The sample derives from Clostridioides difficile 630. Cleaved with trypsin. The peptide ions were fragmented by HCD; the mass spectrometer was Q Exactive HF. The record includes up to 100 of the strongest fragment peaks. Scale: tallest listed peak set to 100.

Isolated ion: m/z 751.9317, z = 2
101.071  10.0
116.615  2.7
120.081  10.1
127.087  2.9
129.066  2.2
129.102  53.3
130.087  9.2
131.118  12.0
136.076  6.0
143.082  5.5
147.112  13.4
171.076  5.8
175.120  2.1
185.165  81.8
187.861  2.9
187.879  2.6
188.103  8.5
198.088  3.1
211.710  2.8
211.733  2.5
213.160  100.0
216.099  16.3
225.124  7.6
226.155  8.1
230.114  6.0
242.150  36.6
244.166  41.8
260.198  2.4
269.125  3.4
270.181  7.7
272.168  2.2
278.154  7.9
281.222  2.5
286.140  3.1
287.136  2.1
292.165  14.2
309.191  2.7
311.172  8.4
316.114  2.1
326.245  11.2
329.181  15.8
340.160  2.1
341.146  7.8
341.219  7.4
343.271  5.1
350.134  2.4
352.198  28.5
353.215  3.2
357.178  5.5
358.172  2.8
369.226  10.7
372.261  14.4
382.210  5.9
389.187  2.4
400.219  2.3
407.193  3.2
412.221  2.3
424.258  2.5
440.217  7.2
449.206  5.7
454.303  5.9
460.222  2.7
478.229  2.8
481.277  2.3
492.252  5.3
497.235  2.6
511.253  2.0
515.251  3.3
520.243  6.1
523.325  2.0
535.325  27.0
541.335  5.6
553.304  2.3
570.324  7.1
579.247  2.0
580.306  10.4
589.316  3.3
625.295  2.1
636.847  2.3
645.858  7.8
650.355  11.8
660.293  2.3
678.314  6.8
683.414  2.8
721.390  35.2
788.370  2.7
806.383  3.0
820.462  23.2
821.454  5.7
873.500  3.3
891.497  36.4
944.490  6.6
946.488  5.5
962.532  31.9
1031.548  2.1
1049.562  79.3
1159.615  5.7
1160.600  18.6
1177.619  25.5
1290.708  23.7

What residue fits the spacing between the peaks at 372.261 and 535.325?
Here the gap is 163.064, a match for tyrosine (Y) with its residue mass of 163.063.

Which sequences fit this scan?
IVIQSAAVADYKPK (confidence 0.99)

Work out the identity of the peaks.
101.071,immonium Q
129.102,y1-H2O
130.087,y1-NH3
136.076,immonium Y
143.082,internal-AA
147.112,y1
185.165,a2
188.103,internal-QS-CO
198.088,internal-QS-H2O
213.160,b2
216.099,internal-QS
226.155,y2-H2O
230.114,internal-SAA
242.150,internal-IQ
244.166,y2
269.125,internal-QSA-H2O
286.140,internal-VAD
287.136,internal-QSA
292.165,internal-YK
311.172,internal-IQS-H2O
326.245,b3
329.181,internal-IQS
341.219,internal-VIQ
350.134,internal-ADY
357.178,internal-AVAD
358.172,internal-QSAA
372.261,y3
400.219,internal-IQSA
407.193,internal-DYK
449.206,internal-VADY
454.303,b4
478.229,internal-ADYK
523.325,b5-H2O
535.325,y4
541.335,b5
580.306,y11-H2O++
589.316,y11++
636.847,y12-H2O++
645.858,y12++
650.355,y5
683.414,b7
721.390,y6
820.462,y7
891.497,y8
962.532,y9
1031.548,y10-H2O
1049.562,y10
1159.615,y11-H2O
1160.600,y11-NH3
1177.619,y11
1290.708,y12